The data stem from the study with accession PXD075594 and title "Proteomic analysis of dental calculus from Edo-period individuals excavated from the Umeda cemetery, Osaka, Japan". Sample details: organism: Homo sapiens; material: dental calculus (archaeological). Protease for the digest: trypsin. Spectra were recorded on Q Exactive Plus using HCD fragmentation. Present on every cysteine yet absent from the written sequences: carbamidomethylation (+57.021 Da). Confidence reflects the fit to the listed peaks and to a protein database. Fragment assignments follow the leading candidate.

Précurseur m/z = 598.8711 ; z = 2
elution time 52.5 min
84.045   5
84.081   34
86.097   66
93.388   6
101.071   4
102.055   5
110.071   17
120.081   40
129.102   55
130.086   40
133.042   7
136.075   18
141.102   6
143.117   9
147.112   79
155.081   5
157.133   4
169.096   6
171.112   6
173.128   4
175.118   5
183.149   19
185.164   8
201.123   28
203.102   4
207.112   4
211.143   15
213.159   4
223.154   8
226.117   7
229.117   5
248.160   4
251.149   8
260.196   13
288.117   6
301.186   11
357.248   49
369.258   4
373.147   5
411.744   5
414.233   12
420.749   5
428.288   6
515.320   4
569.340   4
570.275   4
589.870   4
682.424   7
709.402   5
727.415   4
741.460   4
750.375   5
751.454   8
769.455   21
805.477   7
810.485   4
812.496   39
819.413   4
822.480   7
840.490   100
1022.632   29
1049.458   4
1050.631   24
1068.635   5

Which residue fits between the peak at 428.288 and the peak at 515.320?
The gap is 87.032, which matches serine (S), residue mass 87.032.

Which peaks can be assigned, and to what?
840.490 -> b8; 147.112 -> y1; 86.097 -> immonium L/I; 129.102 -> y1-H2O; 357.248 -> y3; 130.086 -> y1-NH3; 812.496 -> a8; 84.081 -> immonium K-NH3; 1022.632 -> a10; 201.123 -> internal LS; 1050.631 -> b10; 769.455 -> b7; 183.149 -> internal PL-CO; 211.143 -> internal PL; 260.196 -> y2; 185.164 -> a2; 682.424 -> b6; 822.480 -> b8-H2O; 141.102 -> internal AP-CO; 169.096 -> internal AP; 428.288 -> y4; 102.055 -> immonium E; 84.045 -> immonium E-H2O; 420.749 -> b8 2+; 411.744 -> b8-H2O 2+; 213.159 -> b2; 515.320 -> y5; 569.340 -> b5; 589.870 -> parent-H2O 2+; 173.128 -> internal LS-CO; 369.258 -> b3; 741.460 -> a7

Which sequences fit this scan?
- IVREALSAPLK | 99%

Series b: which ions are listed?
b2, b3, b5, b6, b7, b8 and b10.

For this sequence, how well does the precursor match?
Calc. m/z 598.8717, error -1.0 ppm.

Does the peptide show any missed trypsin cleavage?
Yes, 1: after R3.

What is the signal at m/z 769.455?
The ion b7 gives the peak at m/z 769.455; it corresponds to the first 7 residues (IVREALS), charge 1+.